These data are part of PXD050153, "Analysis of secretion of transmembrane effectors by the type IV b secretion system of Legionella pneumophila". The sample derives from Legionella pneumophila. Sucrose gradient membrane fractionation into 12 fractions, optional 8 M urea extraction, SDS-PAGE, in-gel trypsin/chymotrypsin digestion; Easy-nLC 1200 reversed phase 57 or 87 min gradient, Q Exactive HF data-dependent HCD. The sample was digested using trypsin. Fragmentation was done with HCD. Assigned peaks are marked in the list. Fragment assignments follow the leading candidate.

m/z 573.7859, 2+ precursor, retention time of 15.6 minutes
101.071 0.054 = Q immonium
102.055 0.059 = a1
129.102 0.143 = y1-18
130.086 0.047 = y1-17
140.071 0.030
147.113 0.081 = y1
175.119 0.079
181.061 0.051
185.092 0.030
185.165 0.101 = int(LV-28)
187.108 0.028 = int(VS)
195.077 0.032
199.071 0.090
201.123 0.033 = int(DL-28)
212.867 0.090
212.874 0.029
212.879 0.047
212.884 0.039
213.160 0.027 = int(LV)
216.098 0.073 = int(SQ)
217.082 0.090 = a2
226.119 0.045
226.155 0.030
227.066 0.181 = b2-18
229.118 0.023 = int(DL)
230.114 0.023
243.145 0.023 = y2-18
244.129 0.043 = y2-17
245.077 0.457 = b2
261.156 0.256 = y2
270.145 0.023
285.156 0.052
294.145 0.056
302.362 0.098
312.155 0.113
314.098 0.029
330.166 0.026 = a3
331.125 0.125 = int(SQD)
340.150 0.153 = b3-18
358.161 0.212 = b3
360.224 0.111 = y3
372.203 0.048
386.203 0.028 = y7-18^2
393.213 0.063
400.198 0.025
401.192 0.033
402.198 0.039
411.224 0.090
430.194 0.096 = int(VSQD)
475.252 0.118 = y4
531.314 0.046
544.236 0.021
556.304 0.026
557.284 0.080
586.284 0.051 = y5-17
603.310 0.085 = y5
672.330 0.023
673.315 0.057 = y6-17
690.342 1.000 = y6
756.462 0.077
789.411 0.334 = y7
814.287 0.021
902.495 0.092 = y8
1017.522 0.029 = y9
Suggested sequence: EDLVSQDVNK
Match confidence: near certain
Close rivals: n/a
Mass error: +0.7 ppm | Intensity explained: 73% | Cleavages seen: 9 of 9 | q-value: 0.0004 | Protein match: Type 4 apparatus protein DotM (dotM, Q5ZYC7) | Measured neutral mass: 1145.557 Da